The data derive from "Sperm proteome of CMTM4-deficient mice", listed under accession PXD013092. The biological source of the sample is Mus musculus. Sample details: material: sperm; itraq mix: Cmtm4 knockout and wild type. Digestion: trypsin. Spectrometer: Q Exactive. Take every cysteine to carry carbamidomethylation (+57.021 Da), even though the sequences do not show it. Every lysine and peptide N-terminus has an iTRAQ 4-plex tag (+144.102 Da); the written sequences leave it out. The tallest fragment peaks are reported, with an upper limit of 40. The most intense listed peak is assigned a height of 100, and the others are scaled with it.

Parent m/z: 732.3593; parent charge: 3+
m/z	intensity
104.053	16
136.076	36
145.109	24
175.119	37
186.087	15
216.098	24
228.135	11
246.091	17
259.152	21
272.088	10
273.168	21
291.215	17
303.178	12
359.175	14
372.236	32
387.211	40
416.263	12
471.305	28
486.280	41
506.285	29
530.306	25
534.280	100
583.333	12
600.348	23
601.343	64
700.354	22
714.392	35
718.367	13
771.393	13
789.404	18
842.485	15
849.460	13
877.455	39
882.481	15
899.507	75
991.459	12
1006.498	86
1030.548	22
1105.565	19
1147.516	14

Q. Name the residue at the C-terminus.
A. R = arginine.

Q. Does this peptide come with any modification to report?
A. Modifications to report: none.

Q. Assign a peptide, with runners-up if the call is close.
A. NQFPSASDSSMGQLANLQR
Posterior probability: 99%

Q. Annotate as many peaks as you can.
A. 104.05 = immonium M | 145.11 = whole tag | 175.12 = y1 | 186.09 = internal GQ | 228.14 = internal NL | 259.15 = b1 | 303.18 = y2 | 387.21 = b2 | 416.26 = y3 | 506.29 = a3 | 530.31 = y4 | 534.28 = b3 | 601.34 = y5 | 700.35 = b5-H2O | 718.37 = b5 | 771.39 = b6-H2O | 789.40 = b6 | 842.49 = y7 | 882.48 = y8-NH3 | 899.51 = y8 | 991.46 = b8 | 1030.55 = y9 | 1147.52 = b10-H2O

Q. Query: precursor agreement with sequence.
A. From the calculated m/z, 732.3592, an error of +0.1 ppm follows.